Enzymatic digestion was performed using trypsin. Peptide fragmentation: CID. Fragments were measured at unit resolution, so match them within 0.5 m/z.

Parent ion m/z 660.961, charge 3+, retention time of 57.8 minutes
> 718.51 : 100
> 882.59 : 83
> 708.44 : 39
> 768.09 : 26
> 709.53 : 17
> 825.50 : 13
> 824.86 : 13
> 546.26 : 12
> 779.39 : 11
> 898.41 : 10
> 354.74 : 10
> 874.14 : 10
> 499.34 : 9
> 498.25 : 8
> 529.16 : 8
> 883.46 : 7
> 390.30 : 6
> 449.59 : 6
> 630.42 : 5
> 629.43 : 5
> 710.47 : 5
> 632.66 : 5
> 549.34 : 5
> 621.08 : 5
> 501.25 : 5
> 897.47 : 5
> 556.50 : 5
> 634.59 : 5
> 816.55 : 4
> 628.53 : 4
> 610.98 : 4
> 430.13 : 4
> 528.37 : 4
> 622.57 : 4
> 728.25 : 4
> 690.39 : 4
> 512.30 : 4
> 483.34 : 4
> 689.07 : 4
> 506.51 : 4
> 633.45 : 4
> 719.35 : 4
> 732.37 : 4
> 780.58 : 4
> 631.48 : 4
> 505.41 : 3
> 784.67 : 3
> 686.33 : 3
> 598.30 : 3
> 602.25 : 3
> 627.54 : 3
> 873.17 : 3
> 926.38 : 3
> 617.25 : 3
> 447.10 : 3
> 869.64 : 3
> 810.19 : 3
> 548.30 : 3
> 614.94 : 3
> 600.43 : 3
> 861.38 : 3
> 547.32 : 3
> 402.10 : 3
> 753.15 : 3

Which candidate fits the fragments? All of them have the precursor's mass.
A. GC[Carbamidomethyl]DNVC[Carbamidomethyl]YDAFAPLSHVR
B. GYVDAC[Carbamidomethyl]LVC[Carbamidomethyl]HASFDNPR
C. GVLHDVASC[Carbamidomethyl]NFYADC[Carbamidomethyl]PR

The answer is A.

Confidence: 0.99
Peak labels:
718.51: y12^2
882.59: y15^2
708.44: y6
768.09: y13^2
709.53: y6+i
824.86: y14^2
546.26: b5
779.39: y7
354.74: y6^2
499.34: y9^2
498.25: y4
780.58: y7+i
447.10: b4
547.32: b5+i